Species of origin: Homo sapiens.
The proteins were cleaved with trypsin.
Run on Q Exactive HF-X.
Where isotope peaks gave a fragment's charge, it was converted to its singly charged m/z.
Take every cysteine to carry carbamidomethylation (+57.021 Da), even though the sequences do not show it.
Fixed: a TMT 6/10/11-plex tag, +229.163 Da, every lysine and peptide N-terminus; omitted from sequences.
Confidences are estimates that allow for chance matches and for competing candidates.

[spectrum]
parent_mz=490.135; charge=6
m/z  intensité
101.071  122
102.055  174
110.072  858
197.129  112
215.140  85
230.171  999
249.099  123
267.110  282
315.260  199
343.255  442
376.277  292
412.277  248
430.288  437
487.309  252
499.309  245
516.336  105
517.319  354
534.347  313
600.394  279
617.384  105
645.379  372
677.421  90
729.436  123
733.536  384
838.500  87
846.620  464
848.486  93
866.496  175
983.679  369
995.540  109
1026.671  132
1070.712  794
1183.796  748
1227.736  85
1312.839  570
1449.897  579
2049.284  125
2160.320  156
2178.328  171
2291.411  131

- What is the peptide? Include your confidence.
  LSSQIEKLEHEISHLKK - 0.99

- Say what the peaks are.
  whole tag 230.171; imm H 110.072; y5 1070.712; y6 1183.796; y8 1449.897; y7 1312.839; y3 846.620; b1 343.255; b2 430.288; y2 733.536; b4 645.379; y4 983.679; b3 517.319; y1 376.277; EH internal 267.110; IEK internal 600.394; EK internal 487.309; b2-H2O 412.277; b3-H2O 499.309; a1 315.260; imm E 102.055; y12 2178.328; y12-H2O 2160.320; y13 2291.411; y11 2049.284; EKLE internal 729.436; EH-H2O internal 249.099; imm Q 101.071; a4 617.384; b7-NH3 1227.736

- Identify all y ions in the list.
  y1, y2, y3, y4, y5, y6, y7, y8, y11, y12 and y13.